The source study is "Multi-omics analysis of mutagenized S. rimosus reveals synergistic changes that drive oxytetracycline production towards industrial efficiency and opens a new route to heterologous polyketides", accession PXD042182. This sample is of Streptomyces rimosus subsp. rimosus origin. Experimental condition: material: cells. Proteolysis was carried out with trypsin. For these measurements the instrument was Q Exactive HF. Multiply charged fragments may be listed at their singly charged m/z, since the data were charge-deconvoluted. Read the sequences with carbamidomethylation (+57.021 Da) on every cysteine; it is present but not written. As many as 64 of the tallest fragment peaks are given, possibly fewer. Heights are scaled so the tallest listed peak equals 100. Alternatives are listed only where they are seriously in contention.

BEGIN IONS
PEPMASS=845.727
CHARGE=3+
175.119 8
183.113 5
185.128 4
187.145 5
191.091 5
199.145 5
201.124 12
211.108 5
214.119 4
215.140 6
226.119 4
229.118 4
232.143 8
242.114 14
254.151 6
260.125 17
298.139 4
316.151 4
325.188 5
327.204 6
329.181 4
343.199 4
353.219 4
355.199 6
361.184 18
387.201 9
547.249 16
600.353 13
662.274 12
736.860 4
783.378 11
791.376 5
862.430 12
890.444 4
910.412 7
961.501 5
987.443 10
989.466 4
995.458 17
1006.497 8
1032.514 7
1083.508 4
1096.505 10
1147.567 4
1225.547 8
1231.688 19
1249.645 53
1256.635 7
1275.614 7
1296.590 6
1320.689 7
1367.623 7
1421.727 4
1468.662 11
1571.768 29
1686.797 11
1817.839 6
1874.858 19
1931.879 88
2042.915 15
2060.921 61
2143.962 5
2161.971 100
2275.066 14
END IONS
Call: EVGFSETAFVTAAETPDGTHTPDR (90%)
PTMs: none
Bonds covered: 10 of 23
Protein's organism: Streptomyces rimosus
Observed mass: 2534.159 Da
Identified fragments:
* 175.119 = y1
* 201.124 = a2
* 211.108 = b2-H2O
* 229.118 = b2
* 387.201 = y3
* 783.378 = y7
* 995.458 = y9
* 1096.505 = y10
* 1225.547 = y11
* 1296.590 = y12
* 1367.623 = y13
* 1468.662 = y14
Likely also present: TGTLTEGGMDVSELRPLDDADEGR [z=3] - y2 232.143, b3 260.125, y3 361.184, y5 547.249, y6 662.274, y9 987.443, y11 1256.635, y14 1571.768, y15 1686.797, y16 1817.839, y17 1874.858, y18 1931.879, y19 2060.921, y20 2161.971, y21 2275.066